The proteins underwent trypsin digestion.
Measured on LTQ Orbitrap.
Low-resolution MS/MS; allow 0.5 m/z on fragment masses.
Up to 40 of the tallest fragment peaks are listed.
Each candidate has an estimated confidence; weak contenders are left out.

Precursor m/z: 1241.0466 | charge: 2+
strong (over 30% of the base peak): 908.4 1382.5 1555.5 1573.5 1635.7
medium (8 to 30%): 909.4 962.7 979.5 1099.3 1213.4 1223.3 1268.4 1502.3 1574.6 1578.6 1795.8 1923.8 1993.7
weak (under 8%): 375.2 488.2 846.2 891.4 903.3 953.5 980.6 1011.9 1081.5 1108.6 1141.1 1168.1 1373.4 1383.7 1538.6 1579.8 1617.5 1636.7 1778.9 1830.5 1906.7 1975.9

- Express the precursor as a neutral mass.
  Applying (m/z − 1.00728) × 2 yields 2480.079 Da.

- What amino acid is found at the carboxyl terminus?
  That is lysine (K).

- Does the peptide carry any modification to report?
  Affirmative: carbamidomethylation on C7, carbamidomethylation on C12 and carbamidomethylation on C16.

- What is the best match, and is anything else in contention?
  SLEEVQC(+57.02)GPVNC(+57.02)EAPC(+57.02)YINNK
Confidence: 99%
Lower-ranked matches: none found

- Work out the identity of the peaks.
  375.2,y(3)
488.2,y(4)
846.2,b(7)
891.4,y(7)-NH3
903.3,b(8)
908.4,y(7)
909.4,y(7) iso1
953.5,y(16)-H2O++
962.7,y(16)++
979.5,y(8)
980.6,y(8) iso1
1011.9,y(17)++
1081.5,b(10)-H2O
1099.3,b(10)
1108.6,y(9)
1141.1,y(19)++
1213.4,b(11)
1268.4,y(10)
1373.4,b(12)
1382.5,y(11)
1383.7,y(11) iso1
1502.3,b(13)
1555.5,b(14)-H2O
1573.5,b(14)
1574.6,b(14) iso1
1578.6,y(13)
1579.8,y(13) iso1
1617.5,y(14)-H2O
1635.7,y(14)
1636.7,y(14) iso1
1795.8,y(15)
1830.5,b(16)
1906.7,y(16)-NH3
1923.8,y(16)
1975.9,b(17)-H2O
1993.7,b(17)

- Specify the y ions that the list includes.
  y3, y4, y7, y8, y9, y10, y11, y13, y14, y15, y16, y17 and y19.

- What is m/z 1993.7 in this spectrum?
  mz=1993.7; ion=b(17); description=the first 17 residues (SLEEVQCGPVNCEAPCY), charge 1+

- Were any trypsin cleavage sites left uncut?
  No, none.